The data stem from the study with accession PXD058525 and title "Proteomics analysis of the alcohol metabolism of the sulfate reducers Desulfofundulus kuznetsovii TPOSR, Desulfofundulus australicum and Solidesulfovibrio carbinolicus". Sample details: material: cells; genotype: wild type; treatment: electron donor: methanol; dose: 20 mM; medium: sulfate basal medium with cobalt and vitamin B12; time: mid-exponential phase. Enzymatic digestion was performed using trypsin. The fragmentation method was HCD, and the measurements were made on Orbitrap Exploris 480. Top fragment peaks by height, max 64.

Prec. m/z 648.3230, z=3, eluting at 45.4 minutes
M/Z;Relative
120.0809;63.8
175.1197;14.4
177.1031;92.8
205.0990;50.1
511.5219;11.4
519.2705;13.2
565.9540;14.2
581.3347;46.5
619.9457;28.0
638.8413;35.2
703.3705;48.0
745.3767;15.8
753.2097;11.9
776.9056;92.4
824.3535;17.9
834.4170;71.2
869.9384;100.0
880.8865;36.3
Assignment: GFADFEDFLGTLNANRR
P(correct): 0.90
Close rivals: none
Mods: none; Theoretical neutral mass: 1941.9333 Da; Precursor error: +7.1 ppm; Share of listed intensity explained: 81%; Bonds covered: 7 of 16; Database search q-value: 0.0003; Source protein: GNAT family N-acetyltransferase (C3Y92_16340, A0A4P6HPU4); Stretches of unproven order: G1-F2, F8-R16
Ions assigned:
120.08	F immonium
175.12	y1
177.10	a2
205.10	b2
581.33	y10++
638.84	y11++
703.37	y12++
776.91	y13++
834.42	y14++
869.94	y15++